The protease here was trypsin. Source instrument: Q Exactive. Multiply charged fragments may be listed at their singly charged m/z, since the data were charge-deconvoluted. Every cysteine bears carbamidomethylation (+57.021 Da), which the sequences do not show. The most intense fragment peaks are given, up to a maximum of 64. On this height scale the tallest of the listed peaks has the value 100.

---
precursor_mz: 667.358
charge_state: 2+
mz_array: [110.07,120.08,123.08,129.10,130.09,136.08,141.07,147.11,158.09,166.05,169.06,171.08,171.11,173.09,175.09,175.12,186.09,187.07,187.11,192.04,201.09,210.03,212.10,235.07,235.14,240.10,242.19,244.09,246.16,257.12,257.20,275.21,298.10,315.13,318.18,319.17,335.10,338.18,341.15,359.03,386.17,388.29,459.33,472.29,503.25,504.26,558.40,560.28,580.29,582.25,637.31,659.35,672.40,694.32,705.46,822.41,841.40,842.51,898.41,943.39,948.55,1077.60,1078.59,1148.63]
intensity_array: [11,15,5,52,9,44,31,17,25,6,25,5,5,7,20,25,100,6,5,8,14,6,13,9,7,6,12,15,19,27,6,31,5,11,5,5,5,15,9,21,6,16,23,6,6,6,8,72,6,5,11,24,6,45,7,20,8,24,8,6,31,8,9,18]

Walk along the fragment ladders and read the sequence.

Precursor: m/z 667.358; charge: 2+; neutral mass: 1332.701 Da.

y-ion ladder, read starting at the C-terminus, from H2O plus a proton (19.018):
y1 147.11: +128.09 = K
y2 275.21: +128.10 = K
y3 388.29: +113.08 = L/I
y4 459.33: +71.04 = A
y5 558.40: +99.07 = V
y6 705.46: +147.06 = F
y8 948.55: +243.09 = possibly D + Q, or E + N, or G + W (order not shown)
y9 1077.60: +129.05 = E
y10 1148.63: +71.03 = A
From the end of the y ladder to the whole peptide (MH+): 185.08 = possibly A + N, or G + Q (order not shown)

Beginning at a proton (1.007), read the b ions from the N-terminus:
b2 186.09: +185.08 = possibly A + N, or G + Q (order not shown)
b3 257.12: +71.03 = A
b4 386.17: +129.05 = E

Reading, N- to C-terminus: <185.08>AE<243.09>FVALKK (unresolved stretches are given as masses). L = Leu or Ile.

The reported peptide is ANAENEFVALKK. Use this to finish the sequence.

185.08 Da is AN, whose residues add up to 185.080.
243.09 Da is NE, whose residues add up to 243.086.
The whole peptide comes to 1332.704 Da, against 1332.701 measured.

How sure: high
Fragment ions: F immonium 120.08; y(1)-18 129.10; y(1)-17 130.09; y(1) 147.11; a(2) 158.09; b(2)-17 169.06; b(2) 186.09; b(3)-17 240.10; b(3) 257.12; y(2)-18 257.20; y(2) 275.21; int(NAE) 315.13; int(FVA) 318.18; b(4) 386.17; y(3) 388.29; y(4) 459.33; y(5) 558.40; y(6) 705.46; y(8) 948.55; y(9) 1077.60; y(10) 1148.63